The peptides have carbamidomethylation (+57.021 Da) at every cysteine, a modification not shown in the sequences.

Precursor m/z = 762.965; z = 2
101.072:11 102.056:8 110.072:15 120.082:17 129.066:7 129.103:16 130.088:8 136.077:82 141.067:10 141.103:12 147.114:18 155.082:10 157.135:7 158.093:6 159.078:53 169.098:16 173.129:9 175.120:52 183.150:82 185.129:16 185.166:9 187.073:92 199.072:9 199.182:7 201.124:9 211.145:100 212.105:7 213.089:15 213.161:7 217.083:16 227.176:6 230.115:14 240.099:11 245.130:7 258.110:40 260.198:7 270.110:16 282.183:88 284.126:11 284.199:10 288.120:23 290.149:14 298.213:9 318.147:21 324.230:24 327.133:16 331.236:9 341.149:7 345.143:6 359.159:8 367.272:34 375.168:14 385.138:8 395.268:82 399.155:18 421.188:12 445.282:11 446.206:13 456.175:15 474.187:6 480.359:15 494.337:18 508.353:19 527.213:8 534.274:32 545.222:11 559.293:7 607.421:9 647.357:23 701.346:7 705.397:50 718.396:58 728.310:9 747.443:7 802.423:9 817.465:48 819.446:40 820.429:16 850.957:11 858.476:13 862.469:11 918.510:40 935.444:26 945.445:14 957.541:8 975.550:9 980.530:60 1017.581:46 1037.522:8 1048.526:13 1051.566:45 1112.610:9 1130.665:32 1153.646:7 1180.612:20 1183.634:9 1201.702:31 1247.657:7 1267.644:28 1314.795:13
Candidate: LPLAIVVNPYNALK [firm, 99%]
PTMs: none
Calculated mass: 1523.9076 Da
Share of listed intensity explained: 43%
Taxon: Candida albicans
Measured neutral mass: 1523.915 Da
Interpreted peaks: y1-H2O (129.103), y1-NH3 (130.088), imm(Y) (136.077), y1 (147.114), a2 (183.150), b2 (211.145), y2 (260.198), int. PLA (282.183), int. AIV (284.199), int. LAI (298.213), b3 (324.230), y3 (331.236), a4 (367.272), int. NPY (375.168), b4 (395.268), y4 (445.282), int. PYNA (446.206), a5 (480.359), int. PLAIV (494.337), b5 (508.353), int. PYNAL (559.293), b6 (607.421), y6 (705.397), y7 (819.446), y8 (918.510), y9 (1017.581), y10 (1130.665), y11 (1201.702), y12 (1314.795)
Likely also present: DAASEAYVAILMDR (2+), giving y1 (175.120), b2 (187.073), b3 (258.110), y2 (290.149), b4 (345.143), y3 (421.188), b5 (474.187), y4 (534.274), b6 (545.222), y5 (647.357), y6 (718.396), y7 (817.465), y8 (980.530), y9 (1051.566), y10 (1180.612), y11 (1267.644)

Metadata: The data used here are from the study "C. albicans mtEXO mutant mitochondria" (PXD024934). Derived from Candida albicans. Sample details: material: isolated mitochondria; extract: FASP trypsin digest. The proteins underwent trypsin digestion. Recorded with HCD fragmentation (instrument: LTQ Orbitrap Elite).